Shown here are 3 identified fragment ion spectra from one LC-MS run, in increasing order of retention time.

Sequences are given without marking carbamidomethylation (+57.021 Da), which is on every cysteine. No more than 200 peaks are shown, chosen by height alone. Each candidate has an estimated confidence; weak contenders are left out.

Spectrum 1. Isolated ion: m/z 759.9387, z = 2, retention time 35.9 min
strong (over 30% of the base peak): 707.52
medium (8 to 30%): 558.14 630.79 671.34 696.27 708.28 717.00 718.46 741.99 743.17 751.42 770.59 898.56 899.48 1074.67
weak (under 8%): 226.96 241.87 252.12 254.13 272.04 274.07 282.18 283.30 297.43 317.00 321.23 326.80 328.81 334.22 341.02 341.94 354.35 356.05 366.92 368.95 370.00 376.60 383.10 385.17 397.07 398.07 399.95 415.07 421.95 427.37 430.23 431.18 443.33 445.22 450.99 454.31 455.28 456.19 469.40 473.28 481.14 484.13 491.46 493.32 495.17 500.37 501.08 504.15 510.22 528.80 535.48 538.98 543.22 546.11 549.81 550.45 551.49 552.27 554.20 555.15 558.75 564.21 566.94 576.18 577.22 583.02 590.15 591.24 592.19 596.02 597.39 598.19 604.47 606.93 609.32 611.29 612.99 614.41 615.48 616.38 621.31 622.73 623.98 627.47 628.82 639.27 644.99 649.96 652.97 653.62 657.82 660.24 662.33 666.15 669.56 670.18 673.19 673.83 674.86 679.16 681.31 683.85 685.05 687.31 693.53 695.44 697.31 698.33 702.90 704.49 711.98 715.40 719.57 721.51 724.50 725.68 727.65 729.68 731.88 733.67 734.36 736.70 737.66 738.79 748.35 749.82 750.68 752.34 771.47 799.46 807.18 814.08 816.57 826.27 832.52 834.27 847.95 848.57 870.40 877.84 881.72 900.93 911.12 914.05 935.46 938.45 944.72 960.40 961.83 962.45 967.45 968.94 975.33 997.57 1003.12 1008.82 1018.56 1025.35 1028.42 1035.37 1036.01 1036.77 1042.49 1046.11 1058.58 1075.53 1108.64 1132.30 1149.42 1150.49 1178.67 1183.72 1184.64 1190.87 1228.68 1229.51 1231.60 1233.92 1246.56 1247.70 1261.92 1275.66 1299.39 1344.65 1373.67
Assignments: 445.22 y4 | 456.19 a5 | 558.14 y5 | 621.31 b6 | 671.34 y6 | 696.27 y12++ | 770.59 y7 | 771.47 y7 13C | 898.56 y8 | 899.48 y8 13C | 1018.56 y9-NH3 | 1074.67 b10 | 1075.53 b10 13C
Candidates, best first:
- GALQNHQVLIQAAR	high
Modified residues: none; Theoretical neutral mass: 1517.8427 Da; Mass error: +13.3 ppm; Neutral mass: 1517.863 Da; Residues whose order the peaks leave open: G1-A2, L3-H6, Q11-R14

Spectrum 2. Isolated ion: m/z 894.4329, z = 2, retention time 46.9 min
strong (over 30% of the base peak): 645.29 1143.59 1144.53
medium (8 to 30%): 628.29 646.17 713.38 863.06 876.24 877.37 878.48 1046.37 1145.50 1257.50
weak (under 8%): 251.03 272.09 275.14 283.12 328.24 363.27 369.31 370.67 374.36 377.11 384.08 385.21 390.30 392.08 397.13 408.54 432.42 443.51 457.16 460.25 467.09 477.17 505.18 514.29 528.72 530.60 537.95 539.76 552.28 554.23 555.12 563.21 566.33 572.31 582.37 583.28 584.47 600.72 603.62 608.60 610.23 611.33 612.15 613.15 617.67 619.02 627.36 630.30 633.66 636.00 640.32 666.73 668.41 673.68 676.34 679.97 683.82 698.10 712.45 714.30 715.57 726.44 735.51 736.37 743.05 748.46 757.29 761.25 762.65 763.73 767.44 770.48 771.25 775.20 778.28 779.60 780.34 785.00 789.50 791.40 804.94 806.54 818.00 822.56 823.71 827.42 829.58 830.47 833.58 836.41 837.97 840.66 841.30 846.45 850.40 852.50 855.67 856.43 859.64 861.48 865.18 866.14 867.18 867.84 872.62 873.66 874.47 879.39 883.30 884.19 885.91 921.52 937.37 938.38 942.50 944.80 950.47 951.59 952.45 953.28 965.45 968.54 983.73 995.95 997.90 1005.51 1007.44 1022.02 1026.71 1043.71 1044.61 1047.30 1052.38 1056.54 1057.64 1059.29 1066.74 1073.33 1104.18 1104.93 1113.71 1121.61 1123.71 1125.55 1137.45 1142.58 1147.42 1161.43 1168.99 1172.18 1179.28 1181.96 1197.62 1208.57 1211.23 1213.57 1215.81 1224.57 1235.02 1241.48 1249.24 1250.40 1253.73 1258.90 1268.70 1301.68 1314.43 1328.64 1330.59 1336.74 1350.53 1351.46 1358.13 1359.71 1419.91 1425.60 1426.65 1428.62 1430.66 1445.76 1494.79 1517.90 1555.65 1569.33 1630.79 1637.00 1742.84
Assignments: 363.27 b3 | 460.25 b4 | 514.29 b5-NH3 | 627.36 b6-H2O | 628.29 b6-NH3 | 645.29 b6 | 646.17 b6 13C | 713.38 y13++ | 770.48 y14++ | 1046.37 y9 | 1047.30 y9 13C | 1143.59 y10 | 1144.53 y10 13C | 1257.50 y11 | 1445.76 b13
Candidates, best first:
- TFNPANPPAYEQDAPR	high
Modified residues: none; Theoretical neutral mass: 1786.8275 Da; Mass error: +13.3 ppm; Neutral mass: 1786.851 Da; Residues whose order the peaks leave open: T1-F2, P8-D13, A14-R16

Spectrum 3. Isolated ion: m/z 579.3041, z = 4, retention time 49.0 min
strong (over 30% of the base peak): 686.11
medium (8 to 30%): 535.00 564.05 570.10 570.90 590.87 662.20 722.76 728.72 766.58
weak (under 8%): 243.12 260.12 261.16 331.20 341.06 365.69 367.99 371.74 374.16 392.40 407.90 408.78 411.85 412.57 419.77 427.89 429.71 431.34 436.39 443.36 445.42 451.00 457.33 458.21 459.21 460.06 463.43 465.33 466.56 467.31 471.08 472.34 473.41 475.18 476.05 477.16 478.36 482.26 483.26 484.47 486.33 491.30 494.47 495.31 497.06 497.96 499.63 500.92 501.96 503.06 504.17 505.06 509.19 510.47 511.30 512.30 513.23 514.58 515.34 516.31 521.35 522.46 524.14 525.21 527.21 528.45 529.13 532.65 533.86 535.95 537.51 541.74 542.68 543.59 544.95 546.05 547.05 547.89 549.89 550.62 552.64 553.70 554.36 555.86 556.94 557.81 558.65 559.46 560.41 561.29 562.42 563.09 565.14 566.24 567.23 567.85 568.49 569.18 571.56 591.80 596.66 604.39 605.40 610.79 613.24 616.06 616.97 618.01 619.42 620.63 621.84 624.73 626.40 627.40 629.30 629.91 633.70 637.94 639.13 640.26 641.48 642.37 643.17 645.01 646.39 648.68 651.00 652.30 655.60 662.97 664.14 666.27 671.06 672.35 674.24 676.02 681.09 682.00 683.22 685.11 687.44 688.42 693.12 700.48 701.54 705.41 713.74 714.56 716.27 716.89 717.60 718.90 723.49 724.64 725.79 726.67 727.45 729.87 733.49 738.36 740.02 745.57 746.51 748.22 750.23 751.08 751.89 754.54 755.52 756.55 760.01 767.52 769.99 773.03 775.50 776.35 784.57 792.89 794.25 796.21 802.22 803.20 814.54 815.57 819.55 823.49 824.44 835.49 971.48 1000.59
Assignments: 260.12 b2 | 331.20 b3 | 475.18 y4 | 662.20 y18+++ | 686.11 y19+++ | 722.76 y20-H2O+++ or y20-NH3+++ | 728.72 y20+++ | 766.58 y14++ | 814.54 y7 | 815.57 y7 13C
Candidates, best first:
- MQAVDTHGIEPLAHPLEATQR	high
Modified residues: none; Theoretical neutral mass: 2313.1536 Da; Mass error: +14.6 ppm; Neutral mass: 2313.187 Da; Residues whose order the peaks leave open: V4-H7, G8-H14, P15-E17, A18-R21

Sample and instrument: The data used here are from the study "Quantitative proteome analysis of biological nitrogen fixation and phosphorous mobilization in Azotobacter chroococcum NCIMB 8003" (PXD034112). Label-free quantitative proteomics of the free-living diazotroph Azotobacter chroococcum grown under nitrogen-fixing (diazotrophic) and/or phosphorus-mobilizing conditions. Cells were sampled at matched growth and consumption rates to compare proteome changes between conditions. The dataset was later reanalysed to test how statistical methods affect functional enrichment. Cells washed in phosphate buffer, sonicated, proteins precipitated with 2D Clean-Up kit, resuspended in urea buffer; label-free LC-MS/MS on Orbitrap Fusion. Sample conditions: organism: Azotobacter chroococcum; strain: NCIMB 8003; material: cells. The digest was prepared with trypsin. Tandem mass spectra were obtained on Orbitrap Fusion by means of CID fragmentation. Fragments were measured at unit resolution, so match them within 0.5 m/z.